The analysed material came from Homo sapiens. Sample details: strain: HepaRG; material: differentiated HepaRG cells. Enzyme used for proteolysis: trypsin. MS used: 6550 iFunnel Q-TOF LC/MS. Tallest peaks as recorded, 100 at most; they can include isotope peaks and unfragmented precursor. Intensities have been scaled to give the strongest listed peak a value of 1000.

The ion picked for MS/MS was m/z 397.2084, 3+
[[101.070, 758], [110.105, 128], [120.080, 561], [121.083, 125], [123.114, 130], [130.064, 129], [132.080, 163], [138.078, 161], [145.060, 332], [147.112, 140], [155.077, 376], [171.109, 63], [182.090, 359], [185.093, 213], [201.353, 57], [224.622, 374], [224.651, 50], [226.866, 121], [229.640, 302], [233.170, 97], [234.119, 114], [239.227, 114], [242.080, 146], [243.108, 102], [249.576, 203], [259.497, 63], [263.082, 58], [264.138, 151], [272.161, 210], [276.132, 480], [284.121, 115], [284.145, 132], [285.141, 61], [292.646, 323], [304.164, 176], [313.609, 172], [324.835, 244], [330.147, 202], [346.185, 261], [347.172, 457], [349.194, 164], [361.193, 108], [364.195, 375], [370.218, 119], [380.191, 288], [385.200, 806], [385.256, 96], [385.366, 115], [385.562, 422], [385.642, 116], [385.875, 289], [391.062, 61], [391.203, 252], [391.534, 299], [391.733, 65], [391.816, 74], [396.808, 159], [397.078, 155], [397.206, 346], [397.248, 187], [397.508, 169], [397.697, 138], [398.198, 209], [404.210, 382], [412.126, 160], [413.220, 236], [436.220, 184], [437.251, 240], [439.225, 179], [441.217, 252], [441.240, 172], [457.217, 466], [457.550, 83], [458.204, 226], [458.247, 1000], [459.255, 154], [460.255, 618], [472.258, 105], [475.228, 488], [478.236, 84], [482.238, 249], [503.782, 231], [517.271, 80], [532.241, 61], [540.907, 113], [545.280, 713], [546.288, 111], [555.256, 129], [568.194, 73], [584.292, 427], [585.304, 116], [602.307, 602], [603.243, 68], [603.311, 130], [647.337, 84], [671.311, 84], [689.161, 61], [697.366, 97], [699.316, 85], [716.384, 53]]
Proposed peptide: QAFQIGSPWR
ID confidence: 99%
Other possibilities: n/a
Precursor mass error: -0.5 ppm | Share of listed intensity explained: 43% | Protein: Aldehyde dehydrogenase 1A1 (ALDH1A1, P00352) | Protein positions: 69-78 | Taxon: Homo sapiens | Residues whose order the peaks leave open: Q1-F3, W9-R10
Marked peaks: y2 361.193 | y3 458.247 | y4 545.280 | y5 602.307 | b3 347.172 | b4 475.228 | y3-NH3 441.217 | y4-H2O 2+ 264.138 | y5-H2O 584.292 | y5-H2O 2+ 292.646 | y6-H2O 697.366 | y6-H2O 2+ 349.194 | y7-H2O 2+ 413.220 | b2-H2O 182.090 | b3-NH3 330.147 | b4-H2O 457.217 | b4-NH3 458.204 | a1 101.070 | prec-H2O 3+ 391.203 | prec-NH3 3+ 391.534 | prec 3+ 397.206 | int. AFQI 460.255 | imm(F) 120.080 | imm(F) iso1 121.083 | y4 iso1 546.288 | y5 iso1 603.311